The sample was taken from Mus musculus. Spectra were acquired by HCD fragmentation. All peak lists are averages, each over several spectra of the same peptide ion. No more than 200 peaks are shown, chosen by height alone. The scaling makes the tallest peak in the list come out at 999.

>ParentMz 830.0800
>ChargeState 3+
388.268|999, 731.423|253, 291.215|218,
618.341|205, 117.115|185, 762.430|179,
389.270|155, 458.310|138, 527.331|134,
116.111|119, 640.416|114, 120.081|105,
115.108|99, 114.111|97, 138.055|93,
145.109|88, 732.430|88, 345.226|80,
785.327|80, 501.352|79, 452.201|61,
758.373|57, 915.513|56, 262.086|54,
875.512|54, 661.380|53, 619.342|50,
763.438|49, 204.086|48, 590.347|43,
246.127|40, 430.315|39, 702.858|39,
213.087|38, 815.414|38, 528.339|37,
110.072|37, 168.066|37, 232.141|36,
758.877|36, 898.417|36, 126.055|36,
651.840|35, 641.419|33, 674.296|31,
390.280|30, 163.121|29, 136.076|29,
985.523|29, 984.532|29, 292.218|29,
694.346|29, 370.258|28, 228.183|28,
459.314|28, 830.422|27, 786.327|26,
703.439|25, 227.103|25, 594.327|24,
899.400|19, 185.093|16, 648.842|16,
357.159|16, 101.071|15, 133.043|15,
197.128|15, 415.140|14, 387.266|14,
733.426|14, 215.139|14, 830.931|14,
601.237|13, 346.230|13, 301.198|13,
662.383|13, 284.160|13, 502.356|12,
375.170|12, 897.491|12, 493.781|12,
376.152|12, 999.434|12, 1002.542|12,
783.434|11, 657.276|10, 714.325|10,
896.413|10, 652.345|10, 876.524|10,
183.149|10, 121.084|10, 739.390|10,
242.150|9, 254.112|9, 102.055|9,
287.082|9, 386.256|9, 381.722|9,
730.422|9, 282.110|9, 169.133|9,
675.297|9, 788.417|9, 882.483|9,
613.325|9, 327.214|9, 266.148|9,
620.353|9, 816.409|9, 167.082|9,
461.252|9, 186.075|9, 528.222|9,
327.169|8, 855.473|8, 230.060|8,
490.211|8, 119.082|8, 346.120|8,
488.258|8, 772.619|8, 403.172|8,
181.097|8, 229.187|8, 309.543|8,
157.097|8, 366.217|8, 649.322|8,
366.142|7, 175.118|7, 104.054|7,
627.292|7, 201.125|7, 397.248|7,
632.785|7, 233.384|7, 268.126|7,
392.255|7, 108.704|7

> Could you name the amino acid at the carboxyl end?
Lysine, symbol K.

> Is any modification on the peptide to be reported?
Modified: yes (an iTRAQ 4-plex tag on the N-terminus, carbamidomethylation on C4, phosphorylation on S10, carbamidomethylation on C11, carbamidomethylation on C16 and an iTRAQ 4-plex tag on K19).

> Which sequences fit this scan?
[iTRAQ4plex]-SLLC[Carbamidomethyl]LPSSVS[Phospho]C[Carbamidomethyl]GQITC[Carbamidomethyl]IPK[iTRAQ4plex]
Confidence: 90%
Next best: [iTRAQ4plex]-SLLC[Carbamidomethyl]LPSS[Phospho]VSC[Carbamidomethyl]GQITC[Carbamidomethyl]IPK[iTRAQ4plex] (5%)
Positional isomers that this scan does not fully resolve.

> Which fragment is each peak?
388.268 is y2, 731.423 is b5, 291.215 is y1, 618.341 is b4, 117.115 is reporter, 762.430 is y5, 389.270 is y2 isotope, 458.310 is b3, 116.111 is reporter, 115.108 is reporter, 114.111 is reporter, 145.109 is cleaved tag, 732.430 is b5 isotope, 345.226 is b2, 501.352 is y3, 915.513 is b7, 262.086 is internal-TC[Carbamidomethyl], 875.512 is y6, 661.380 is y4, 619.342 is b4 isotope, 763.438 is y5 isotope, 590.347 is a4, 430.315 is a3, 232.141 is b1, 390.280 is y2 2nd isotope, 985.523 is b8-H2O isotope, 984.532 is b8-H2O, 292.218 is y1 isotope, 370.258 is y2-H2O, 459.314 is b3 isotope, 703.439 is a5, 185.093 is internal-PS, 357.159 is internal-ITC[Carbamidomethyl]-H2O, 101.071 is immonium Q, 133.043 is immonium C(cam), 197.128 is internal-IT-H2O, 733.426 is b5 2nd isotope, 215.139 is internal-IT, 346.230 is b2 isotope, 662.383 is y4 isotope, 502.356 is y3 isotope, 375.170 is internal-ITC[Carbamidomethyl], 897.491 is b7-H2O, 493.781 is y7-NH3++, 1002.542 is b8, 876.524 is y6 isotope, 242.150 is internal-QI, 381.722 is y5++, 327.214 is b2-H2O, 620.353 is b4 2nd isotope, 167.082 is internal-PS-H2O, 346.120 is internal-C[Carbamidomethyl]GQ, 488.258 is internal-ITC[Carbamidomethyl]I, 157.097 is internal-PS-CO